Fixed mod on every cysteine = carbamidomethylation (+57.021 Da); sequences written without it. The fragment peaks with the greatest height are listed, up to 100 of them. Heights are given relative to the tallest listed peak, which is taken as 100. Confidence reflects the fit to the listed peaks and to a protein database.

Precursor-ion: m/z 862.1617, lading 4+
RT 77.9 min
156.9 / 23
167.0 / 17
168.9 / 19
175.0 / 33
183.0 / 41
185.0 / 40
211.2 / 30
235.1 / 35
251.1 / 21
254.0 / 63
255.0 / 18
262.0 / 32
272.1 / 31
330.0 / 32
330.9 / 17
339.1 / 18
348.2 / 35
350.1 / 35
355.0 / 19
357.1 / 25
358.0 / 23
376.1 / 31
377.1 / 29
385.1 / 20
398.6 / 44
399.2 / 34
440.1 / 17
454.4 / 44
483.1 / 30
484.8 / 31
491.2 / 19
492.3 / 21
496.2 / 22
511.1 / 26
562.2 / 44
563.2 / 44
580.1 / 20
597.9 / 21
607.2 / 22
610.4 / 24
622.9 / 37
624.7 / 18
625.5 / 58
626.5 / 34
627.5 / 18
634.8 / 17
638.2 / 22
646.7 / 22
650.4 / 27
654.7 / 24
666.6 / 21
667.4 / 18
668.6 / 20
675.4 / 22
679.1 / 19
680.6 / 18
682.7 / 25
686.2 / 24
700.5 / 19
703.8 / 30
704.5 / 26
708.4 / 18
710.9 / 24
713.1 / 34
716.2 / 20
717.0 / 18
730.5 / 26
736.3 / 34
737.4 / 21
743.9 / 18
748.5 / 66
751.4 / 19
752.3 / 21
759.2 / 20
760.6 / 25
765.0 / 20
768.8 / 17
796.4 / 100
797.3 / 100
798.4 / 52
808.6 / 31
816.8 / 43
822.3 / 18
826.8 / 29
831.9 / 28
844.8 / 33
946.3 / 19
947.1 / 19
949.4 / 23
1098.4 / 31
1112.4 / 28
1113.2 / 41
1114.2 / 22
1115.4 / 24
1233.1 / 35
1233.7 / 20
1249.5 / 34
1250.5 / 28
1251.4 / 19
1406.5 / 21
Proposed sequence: SSPLPSYYSPATTTTTASLIGVHGSGDPHADN[Deamidated]SR 70%
Ion assignments: 175.0 [y1+ or b2+] | 262.0 [y2+] | 272.1 [b3+] | 357.1 [a4+] | 377.1 [y3+] | 385.1 [b4+] | 399.2 [y7++] | 492.3 [y4+] | 563.2 [y5+] | 597.9 [y18+++] | 675.4 [y13++] | 703.8 [y14++] | 797.3 [y7+] | 798.4 [y7+ isotope] | 822.3 [y25+++] | 946.3 [y19++] | 1098.4 [b22++ or y22++] | 1233.1 [y25++] | 1250.5 [y12+] | 1251.4 [y12+ isotope] | 1406.5 [y14+]

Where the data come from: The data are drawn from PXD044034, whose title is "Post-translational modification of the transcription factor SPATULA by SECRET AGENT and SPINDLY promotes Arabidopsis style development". Sample organism: Arabidopsis thaliana. Recorded for this sample: material: inflorescence. The peptides result from digestion with trypsin. The spectra come from Orbitrap Fusion, and fragmentation was by HCD. The fragment scans are low resolution (about ±0.5 m/z).